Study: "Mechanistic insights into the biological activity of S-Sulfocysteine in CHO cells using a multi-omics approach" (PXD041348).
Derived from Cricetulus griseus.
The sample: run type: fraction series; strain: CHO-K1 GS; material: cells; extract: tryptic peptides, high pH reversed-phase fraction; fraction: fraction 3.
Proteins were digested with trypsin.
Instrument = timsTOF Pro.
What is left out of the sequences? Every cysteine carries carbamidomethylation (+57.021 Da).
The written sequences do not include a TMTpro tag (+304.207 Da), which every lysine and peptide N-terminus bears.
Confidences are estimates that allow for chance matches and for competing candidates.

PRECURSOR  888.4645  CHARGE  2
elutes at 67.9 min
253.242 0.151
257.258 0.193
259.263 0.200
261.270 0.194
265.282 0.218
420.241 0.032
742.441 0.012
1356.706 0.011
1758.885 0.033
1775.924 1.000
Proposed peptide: DPSNGQMYQK (low)
Precursor neutral mass: 1774.914 Da
Ions assigned:
420.241 b1
742.441 y3
1356.706 y9
1775.924 parent